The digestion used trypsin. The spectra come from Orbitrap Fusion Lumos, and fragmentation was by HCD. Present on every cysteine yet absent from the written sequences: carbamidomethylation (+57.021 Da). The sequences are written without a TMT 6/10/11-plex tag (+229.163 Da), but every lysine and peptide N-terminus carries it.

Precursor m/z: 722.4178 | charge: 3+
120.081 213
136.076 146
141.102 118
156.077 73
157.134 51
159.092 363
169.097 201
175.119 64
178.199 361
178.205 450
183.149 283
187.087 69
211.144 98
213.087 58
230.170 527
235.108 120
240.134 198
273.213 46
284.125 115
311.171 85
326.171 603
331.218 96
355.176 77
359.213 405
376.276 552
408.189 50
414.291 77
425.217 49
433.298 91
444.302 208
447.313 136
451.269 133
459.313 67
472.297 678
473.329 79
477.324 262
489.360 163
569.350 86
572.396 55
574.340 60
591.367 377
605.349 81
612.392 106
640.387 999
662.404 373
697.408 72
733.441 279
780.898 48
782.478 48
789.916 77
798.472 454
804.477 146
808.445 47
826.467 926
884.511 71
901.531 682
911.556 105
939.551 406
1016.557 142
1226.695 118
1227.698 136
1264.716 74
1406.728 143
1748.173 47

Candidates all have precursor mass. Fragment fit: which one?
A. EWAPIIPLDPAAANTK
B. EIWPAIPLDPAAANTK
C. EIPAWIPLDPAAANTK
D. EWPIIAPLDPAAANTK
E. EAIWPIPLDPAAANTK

C
Matches (b and y ions) = 14 for A, 15 for B, 17 for C, 13 for D and 14 for E.

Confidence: 0.99
Peak identities:
376.276,y1+
477.324,y2+
591.367,y3+
662.404,y4+
733.441,y5+
804.477,y6+
901.531,y7+
451.269,y7++
1016.557,y8+
1226.695,y10+
359.213,b1+
472.297,b2+
569.350,b3+
640.387,b4+
826.467,b5+
939.551,b6+
1264.716,b9+
459.313,y2-H2O+
574.340,y3-NH3+
884.511,y7-NH3+
331.218,a1+
444.302,a2+
612.392,a4+
798.472,a5+
911.556,a6+
141.102,internal PA-CO
169.097,internal PA
183.149,internal IP-CO
211.144,internal IP
213.087,internal DP
240.134,internal PAA
284.125,internal DPA
311.171,internal PAAA
326.171,internal PLD
355.176,internal PAW
425.217,internal PAAAN
159.092,immonium W
230.170,tag ion
1227.698,y10+ iso1